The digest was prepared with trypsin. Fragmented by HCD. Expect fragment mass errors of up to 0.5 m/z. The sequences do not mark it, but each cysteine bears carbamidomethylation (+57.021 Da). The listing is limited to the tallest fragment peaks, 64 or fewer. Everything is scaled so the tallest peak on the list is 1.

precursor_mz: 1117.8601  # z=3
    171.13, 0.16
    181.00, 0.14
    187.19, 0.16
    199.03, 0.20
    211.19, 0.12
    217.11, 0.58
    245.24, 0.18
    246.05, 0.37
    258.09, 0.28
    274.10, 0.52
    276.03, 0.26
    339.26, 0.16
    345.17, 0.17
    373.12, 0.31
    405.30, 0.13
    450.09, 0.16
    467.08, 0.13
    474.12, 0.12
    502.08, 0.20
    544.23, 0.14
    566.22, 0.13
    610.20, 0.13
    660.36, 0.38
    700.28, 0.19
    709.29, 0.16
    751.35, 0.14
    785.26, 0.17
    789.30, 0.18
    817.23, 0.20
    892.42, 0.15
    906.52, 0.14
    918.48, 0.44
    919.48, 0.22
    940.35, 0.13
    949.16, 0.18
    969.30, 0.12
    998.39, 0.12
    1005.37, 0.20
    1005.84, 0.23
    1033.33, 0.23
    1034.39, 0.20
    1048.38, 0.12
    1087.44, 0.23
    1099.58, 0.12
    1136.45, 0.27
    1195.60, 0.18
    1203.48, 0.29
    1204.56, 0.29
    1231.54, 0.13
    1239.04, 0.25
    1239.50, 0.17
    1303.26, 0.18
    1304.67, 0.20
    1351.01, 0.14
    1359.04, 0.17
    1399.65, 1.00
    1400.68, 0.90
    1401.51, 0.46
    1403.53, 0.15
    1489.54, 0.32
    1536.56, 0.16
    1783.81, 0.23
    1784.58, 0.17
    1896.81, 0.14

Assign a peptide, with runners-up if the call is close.
  SWTPFQESSEYIISCHPVGIDEEPLQFR, 0.99

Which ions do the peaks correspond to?
ion	m/z
y(12)	1399.65
y(12) M+1	1400.68
b(2)	274.10
y(7)	918.48
y(5)	660.36
a(2)	246.05
y(25)²⁺	1489.54
y(10)	1203.48
y(21)²⁺	1239.04
y(18)²⁺	1087.44
y(15)	1783.81
y(8) or b(9)-NH3	1033.33
y(17)²⁺	1005.84
y(7) M+1	919.48
y(12)²⁺	700.28
y(16)²⁺	949.16
y(6)	789.30
y(22)²⁺	1303.26
y(3)	450.09
y(15)²⁺	892.42
y(16)	1896.81
y(14)³⁺	566.22

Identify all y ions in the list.
y3, y5, y6, y7, y10, y12, y14, y15, y16, y17, y18, y21, y22 and y25.

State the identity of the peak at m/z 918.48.
The signal at m/z 918.48 is annotated y(7): the last 7 residues (EEPLQFR), charge 1+.

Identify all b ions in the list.
b2.

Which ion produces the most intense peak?
At m/z 1399.65: y(12), corresponding to the last 12 residues (PVGIDEEPLQFR), charge 1+.